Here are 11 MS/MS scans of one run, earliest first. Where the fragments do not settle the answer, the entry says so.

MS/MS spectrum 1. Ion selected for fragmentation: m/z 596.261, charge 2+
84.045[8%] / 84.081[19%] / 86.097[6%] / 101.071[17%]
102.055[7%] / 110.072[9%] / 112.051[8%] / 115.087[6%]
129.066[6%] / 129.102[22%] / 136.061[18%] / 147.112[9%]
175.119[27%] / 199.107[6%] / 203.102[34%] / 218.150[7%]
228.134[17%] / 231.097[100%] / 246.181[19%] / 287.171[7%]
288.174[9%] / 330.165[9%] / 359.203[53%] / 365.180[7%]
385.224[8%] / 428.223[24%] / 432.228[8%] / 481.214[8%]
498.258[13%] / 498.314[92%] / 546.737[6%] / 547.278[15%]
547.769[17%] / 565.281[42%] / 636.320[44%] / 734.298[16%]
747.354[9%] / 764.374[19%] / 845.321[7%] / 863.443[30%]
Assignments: [(84.045, "immonium E-18"), (101.071, "immonium Q"), (102.055, "immonium E"), (110.072, "immonium H"), (175.119, "y1"), (203.102, "a2"), (228.134, "int(VQ)"), (231.097, "b2"), (330.165, "b3"), (359.203, "y3"), (428.223, "y4-98"), (432.228, "y8-98(2+)"), (481.214, "y8(2+)"), (565.281, "y5-98"), (636.320, "y6-98"), (734.298, "y6"), (764.374, "y7-98"), (845.321, "y7-17"), (863.443, "y8-98")]
Match: TEVQAHS[+79.9663]PSR
Assignment confidence: 0.99
Theoretical neutral mass: 1190.5081 Da; Backbone bonds with an ion: 5 of 9; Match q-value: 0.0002

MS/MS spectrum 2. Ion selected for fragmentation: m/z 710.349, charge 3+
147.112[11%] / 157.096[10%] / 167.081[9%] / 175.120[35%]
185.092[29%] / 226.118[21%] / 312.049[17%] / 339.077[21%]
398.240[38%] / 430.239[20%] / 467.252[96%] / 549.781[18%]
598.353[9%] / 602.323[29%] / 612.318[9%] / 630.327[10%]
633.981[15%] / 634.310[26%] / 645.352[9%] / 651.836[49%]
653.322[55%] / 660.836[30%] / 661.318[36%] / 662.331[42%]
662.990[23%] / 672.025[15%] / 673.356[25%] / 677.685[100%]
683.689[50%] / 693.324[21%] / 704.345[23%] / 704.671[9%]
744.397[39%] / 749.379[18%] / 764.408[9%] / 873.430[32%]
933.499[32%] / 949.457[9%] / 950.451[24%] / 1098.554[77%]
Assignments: [(157.096, "int(SP-28)"), (167.081, "int(SP-18)"), (175.120, "y1"), (185.092, "int(SP)"), (226.118, "int(PQ)"), (430.239, "y4"), (467.252, "b10-98(2+)"), (549.781, "y11(2+)"), (602.323, "y6"), (662.331, "y13-98(2+)"), (662.990, "y19(3+)"), (673.356, "y7"), (677.685, "precursor-98(3+)"), (693.324, "b13(2+)"), (704.345, "precursor-18(3+)"), (704.671, "precursor-17(3+)"), (744.397, "y8"), (873.430, "y9"), (933.499, "b10-98"), (950.451, "y18(2+)"), (1098.554, "y11")]
Match: AASPAGPRRS[+79.9663]PQEAAATPGTR
Assignment confidence: 0.90
Theoretical neutral mass: 2128.0175 Da; Backbone bonds with an ion: 9 of 20; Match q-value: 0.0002

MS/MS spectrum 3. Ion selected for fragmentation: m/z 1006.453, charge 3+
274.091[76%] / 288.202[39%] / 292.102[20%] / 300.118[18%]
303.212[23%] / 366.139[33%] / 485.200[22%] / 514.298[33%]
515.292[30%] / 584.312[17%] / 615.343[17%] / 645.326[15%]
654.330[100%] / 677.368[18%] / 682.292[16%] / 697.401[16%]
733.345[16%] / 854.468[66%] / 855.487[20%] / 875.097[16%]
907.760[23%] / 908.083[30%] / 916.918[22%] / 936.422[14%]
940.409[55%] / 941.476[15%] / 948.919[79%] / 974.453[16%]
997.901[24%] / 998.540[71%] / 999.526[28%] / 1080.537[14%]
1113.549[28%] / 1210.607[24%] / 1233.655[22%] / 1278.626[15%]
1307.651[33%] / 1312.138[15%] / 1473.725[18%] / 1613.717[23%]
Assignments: [(288.202, "y2"), (300.118, "int(PSD)"), (485.200, "int(PSDNA)"), (514.298, "y4"), (615.343, "y5"), (645.326, "y13-18(2+)"), (654.330, "y13(2+)"), (854.468, "y8"), (1113.549, "y11"), (1210.607, "y12"), (1307.651, "y13"), (1473.725, "y15-98")]
Match: AQPSDNAPAKGNKS[+79.9663]PS[+79.9663]PPDGSPAATPEIR
Assignment confidence: 0.70
Runners-up: AQPS[+79.9663]DNAPAKGNKSPS[+79.9663]PPDGSPAATPEIR, 0.15; AQPS[+79.9663]DNAPAKGNKS[+79.9663]PSPPDGSPAATPEIR, 0.05

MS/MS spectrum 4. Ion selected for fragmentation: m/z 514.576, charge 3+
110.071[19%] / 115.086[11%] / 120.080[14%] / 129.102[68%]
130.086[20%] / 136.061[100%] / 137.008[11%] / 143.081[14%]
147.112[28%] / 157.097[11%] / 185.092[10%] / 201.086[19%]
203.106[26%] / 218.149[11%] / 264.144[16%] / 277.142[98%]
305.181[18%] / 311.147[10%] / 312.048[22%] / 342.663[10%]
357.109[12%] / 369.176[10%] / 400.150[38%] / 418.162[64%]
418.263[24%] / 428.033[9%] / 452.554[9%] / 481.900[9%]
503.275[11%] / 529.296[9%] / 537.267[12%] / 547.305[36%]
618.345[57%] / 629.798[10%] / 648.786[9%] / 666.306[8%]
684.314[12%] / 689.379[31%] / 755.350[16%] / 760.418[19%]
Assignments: [(129.102, "y1-18"), (130.086, "y1-17"), (147.112, "y1"), (185.092, "b3-98(2+)"), (218.149, "y2"), (305.181, "y3"), (342.663, "b6-98(2+)"), (369.176, "b3-98"), (418.162, "b7-18(2+)"), (418.263, "y4"), (529.296, "y5-18"), (547.305, "y5"), (618.345, "y6"), (684.314, "b6-98"), (689.379, "y7"), (755.350, "b7-98"), (760.418, "y8")]
Match: [+42.0106]-S[+79.9663]EKSVEAAAELSAK
Assignment confidence: 0.50
Runners-up: [+42.0106]-SEKS[+79.9663]VEAAAELSAK, 0.45

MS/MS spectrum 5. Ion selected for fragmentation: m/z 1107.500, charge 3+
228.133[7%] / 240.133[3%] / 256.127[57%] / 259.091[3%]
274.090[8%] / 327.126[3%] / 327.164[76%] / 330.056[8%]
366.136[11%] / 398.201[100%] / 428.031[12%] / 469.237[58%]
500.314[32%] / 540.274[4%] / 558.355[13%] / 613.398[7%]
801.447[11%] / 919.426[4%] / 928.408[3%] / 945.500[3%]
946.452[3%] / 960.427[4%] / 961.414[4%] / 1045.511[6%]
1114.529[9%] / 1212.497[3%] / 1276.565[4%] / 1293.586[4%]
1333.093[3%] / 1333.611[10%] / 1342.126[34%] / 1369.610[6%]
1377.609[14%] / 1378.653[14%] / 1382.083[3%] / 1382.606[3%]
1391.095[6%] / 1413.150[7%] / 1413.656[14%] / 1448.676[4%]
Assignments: [(228.133, "a3"), (240.133, "int(AAP)"), (256.127, "b3"), (259.091, "int(EE)"), (327.164, "b4"), (398.201, "b5"), (469.237, "b6"), (540.274, "b7"), (558.355, "y5"), (801.447, "y7"), (1045.511, "y9"), (1114.529, "y10-98"), (1212.497, "y10"), (1293.586, "y25-98(2+)"), (1333.093, "b28-98(2+)"), (1342.126, "y26-98(2+)"), (1382.083, "b28(2+)"), (1382.606, "y26-17(2+)"), (1391.095, "y26(2+)"), (1413.150, "y28-98(2+)"), (1413.656, "y28-98(2+) iso1"), (1448.676, "y29-98(2+)")]
Match: [+42.0106]-AAAAAAAPSGGGGGGEEERLEEKS[+79.9663]EDQDLQGLK
Assignment confidence: 0.85
Runners-up: [+42.0106]-AAAAAAAPS[+79.9663]GGGGGGEEERLEEKSEDQDLQGLK, 0.05
Theoretical neutral mass: 3319.4842 Da; Backbone bonds with an ion: 9 of 32; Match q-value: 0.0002

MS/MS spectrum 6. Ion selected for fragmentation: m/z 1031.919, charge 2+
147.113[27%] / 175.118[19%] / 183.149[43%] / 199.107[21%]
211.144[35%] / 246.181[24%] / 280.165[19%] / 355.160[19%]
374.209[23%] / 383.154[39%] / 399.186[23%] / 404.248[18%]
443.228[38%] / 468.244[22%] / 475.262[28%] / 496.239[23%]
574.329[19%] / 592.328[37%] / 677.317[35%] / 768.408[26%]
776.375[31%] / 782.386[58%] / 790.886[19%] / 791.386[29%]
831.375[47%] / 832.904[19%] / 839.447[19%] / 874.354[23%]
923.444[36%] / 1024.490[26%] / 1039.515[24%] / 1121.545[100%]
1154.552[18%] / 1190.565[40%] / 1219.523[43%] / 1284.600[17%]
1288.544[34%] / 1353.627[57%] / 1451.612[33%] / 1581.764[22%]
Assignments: [(147.113, "y1"), (183.149, "int(PL-28)"), (199.107, "int(PT)"), (211.144, "int(PL)"), (246.181, "y2"), (374.209, "int(PLY)"), (383.154, "b4-18"), (404.248, "y4"), (496.239, "b5-18"), (592.328, "y6"), (677.317, "b6"), (776.375, "y8-98"), (831.375, "y15-98(2+)"), (874.354, "y8"), (923.444, "y9-98"), (1024.490, "y10-98"), (1121.545, "y11-98"), (1219.523, "y11"), (1288.544, "y12-98"), (1451.612, "y13-98")]
Match: ESSPLYS[+79.9663]PTFS[+79.9663]DSTSAVK
Assignment confidence: 0.80
Runners-up: ESSPLYS[+79.9663]PTFSDS[+79.9663]TSAVK, 0.10; ESSPLYS[+79.9663]PTFSDST[+79.9663]SAVK, 0.05

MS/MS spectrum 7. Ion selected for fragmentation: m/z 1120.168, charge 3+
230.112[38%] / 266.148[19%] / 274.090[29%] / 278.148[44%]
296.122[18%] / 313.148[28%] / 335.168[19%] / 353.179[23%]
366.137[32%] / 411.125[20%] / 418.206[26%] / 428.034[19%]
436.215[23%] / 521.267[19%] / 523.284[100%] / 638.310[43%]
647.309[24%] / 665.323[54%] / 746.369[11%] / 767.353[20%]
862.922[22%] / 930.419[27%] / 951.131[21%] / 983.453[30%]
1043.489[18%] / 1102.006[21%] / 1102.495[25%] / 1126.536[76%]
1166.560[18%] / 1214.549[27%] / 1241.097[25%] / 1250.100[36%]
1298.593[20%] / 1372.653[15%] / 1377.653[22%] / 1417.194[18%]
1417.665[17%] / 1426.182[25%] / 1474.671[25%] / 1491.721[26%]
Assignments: [(230.112, "b2"), (266.148, "int(PPA)"), (313.148, "b3-98"), (353.179, "int(PPAS)"), (411.125, "b3"), (521.267, "int(PPASPA)"), (523.284, "y5"), (638.310, "y6"), (665.323, "b7-98"), (767.353, "y7"), (930.419, "y8"), (983.453, "y27(3+)"), (1102.006, "y19(2+)"), (1126.536, "y10"), (1214.549, "y21(2+)"), (1298.593, "y23(2+)"), (1474.671, "y27(2+)")]
Match: TQT[+79.9663]PPASPAPQPTEERLPSS[+79.9663]PVYEDAASFK
Assignment confidence: 0.65
Runners-up: TQT[+79.9663]PPASPAPQPTEERLPS[+79.9663]SPVYEDAASFK, 0.15; TQT[+79.9663]PPASPAPQPT[+79.9663]EERLPSSPVYEDAASFK, 0.05

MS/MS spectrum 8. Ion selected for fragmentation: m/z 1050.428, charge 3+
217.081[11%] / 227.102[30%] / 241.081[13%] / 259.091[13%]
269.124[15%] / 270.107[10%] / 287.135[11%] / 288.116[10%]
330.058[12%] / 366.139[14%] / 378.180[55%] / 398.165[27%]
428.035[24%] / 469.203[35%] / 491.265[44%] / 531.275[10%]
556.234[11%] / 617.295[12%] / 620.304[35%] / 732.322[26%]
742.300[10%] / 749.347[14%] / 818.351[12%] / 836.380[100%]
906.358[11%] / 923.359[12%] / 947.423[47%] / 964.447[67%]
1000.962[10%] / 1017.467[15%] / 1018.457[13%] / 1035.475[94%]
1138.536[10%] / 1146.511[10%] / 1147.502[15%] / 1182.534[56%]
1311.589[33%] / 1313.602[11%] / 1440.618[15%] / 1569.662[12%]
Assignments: [(217.081, "int(SE)"), (241.081, "int(EE-18)"), (259.091, "int(EE)"), (269.124, "int(GTQ-18)"), (270.107, "b3-18"), (287.135, "int(GTQ)"), (288.116, "b3"), (378.180, "y3"), (398.165, "b4-18"), (469.203, "b5-18"), (491.265, "y4"), (556.234, "b6-18"), (620.304, "y5"), (732.322, "y6-17"), (742.300, "b8-18"), (749.347, "y6"), (836.380, "y7"), (906.358, "b9-17"), (923.359, "b9"), (947.423, "y8-17"), (964.447, "y8"), (1017.467, "y9-18"), (1018.457, "y9-17"), (1035.475, "y9"), (1146.511, "y19-98(2+)"), (1182.534, "y10"), (1311.589, "y11"), (1440.618, "y12"), (1569.662, "y13")]
Match: EGTQASEGYFS[+79.9663]QSQEEEFAQSEELC[+57.0215]AK
Assignment confidence: 0.55
Runners-up: EGTQASEGYFSQS[+79.9663]QEEEFAQSEELC[+57.0215]AK, 0.40

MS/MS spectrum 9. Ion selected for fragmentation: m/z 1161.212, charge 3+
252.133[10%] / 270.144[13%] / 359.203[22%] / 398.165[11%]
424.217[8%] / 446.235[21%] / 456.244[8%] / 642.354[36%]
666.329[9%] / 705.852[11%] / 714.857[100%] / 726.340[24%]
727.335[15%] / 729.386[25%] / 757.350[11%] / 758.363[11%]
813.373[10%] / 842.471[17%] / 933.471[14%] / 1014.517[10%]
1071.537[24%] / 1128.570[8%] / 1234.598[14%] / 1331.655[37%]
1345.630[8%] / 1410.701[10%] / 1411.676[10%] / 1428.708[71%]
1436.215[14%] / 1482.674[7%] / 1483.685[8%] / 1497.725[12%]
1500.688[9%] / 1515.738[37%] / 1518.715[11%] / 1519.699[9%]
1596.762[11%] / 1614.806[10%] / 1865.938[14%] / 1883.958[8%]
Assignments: [(252.133, "int(PTA-18)"), (270.144, "int(PTA)"), (359.203, "y3"), (398.165, "int(PGQD)"), (424.217, "b5-98"), (446.235, "y4"), (456.244, "int(PTAVS)"), (642.354, "y6"), (666.329, "y13(2+)"), (705.852, "y14-18(2+)"), (714.857, "y14(2+)"), (729.386, "y7"), (842.471, "y8"), (933.471, "y19-18(2+)"), (1014.517, "y10"), (1071.537, "y11"), (1234.598, "y12"), (1331.655, "y13"), (1410.701, "y14-18"), (1411.676, "y14-17"), (1428.708, "y14"), (1497.725, "y15-18"), (1500.688, "b15-98"), (1515.738, "y15"), (1614.806, "y16"), (1865.938, "y19-18"), (1883.958, "y19")]
Match: SS[+79.9663]PGLYTSPGQDSLQPTAVSPPYGGDISPVSPSR
Assignment confidence: 0.30
Runners-up: SSPGLYTSPGQDSLQPT[+79.9663]AVSPPYGGDISPVSPSR, 0.20; SSPGLYTS[+79.9663]PGQDSLQPTAVSPPYGGDISPVSPSR, 0.20; S[+79.9663]SPGLYTSPGQDSLQPTAVSPPYGGDISPVSPSR, 0.15

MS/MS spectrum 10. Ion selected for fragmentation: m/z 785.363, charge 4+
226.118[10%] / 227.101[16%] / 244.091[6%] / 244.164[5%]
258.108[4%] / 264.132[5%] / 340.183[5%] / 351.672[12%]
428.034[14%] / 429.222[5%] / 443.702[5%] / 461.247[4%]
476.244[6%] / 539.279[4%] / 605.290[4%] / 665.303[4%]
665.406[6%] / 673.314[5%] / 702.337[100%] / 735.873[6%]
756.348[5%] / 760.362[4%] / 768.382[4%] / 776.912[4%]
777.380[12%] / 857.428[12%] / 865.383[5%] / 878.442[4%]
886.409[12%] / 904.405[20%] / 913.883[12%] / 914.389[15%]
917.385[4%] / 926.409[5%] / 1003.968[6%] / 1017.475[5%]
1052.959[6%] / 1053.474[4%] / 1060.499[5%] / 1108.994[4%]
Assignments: [(351.672, "y6(2+)"), (429.222, "int(PPHP)"), (476.244, "y4"), (605.290, "y5"), (665.303, "int(PHPVSM[+15.9949])"), (673.314, "b6"), (702.337, "y6"), (760.362, "b7"), (865.383, "y23(3+)"), (926.409, "b9-98")]
Match: SEKEAQSPS[+79.9663]PPHPVSM[+15.9949]GPPTLWPETEAR
Assignment confidence: 0.25
Runners-up: SEKEAQS[+79.9663]PSPPHPVSM[+15.9949]GPPTLWPETEAR, 0.25; SEKEAQSPS[+79.9663]PPHPVSMGPPTLW[+15.9949]PETEAR, 0.25; SEKEAQSPSPPHPVSM[+15.9949]GPPT[+79.9663]LWPETEAR, 0.05

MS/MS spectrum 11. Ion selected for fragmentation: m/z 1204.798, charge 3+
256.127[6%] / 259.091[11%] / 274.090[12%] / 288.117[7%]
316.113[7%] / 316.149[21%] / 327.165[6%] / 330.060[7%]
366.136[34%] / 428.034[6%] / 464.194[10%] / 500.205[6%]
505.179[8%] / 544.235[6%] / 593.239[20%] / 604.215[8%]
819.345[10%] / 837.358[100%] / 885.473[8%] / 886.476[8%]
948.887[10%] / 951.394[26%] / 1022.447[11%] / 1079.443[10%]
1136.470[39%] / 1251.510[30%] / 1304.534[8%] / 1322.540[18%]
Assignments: [(288.117, "y5-18(2+)"), (464.194, "y4"), (500.205, "b5-17"), (593.239, "y5"), (604.215, "int(PFEDD)"), (819.345, "y7-18"), (837.358, "y7"), (951.394, "y8"), (1022.447, "y9"), (1079.443, "y10"), (1136.470, "y11"), (1304.534, "y13-17")]
Match: GQPYATEWSDDESGNPFGGS[+79.9663]EANGGANPFEDDSK
Assignment confidence: 0.20
Runners-up: GQPYATEWS[+79.9663]DDESGNPFGGSEANGGANPFEDDSK, 0.15; GQPYATEWSDDES[+79.9663]GNPFGGSEANGGANPFEDDSK, 0.15; GQPYAT[+79.9663]EWSDDESGNPFGGSEANGGANPFEDDSK, 0.10

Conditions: The study's record names Macaca mulatta and Rattus norvegicus. The sample: material: dorsolateral prefrontal cortex; time: 15.5 years of age; age group: young; extract: heat-stable fraction, TiO2 phosphopeptide enrichment. The protease here was trypsin. These spectra were measured on Q Exactive.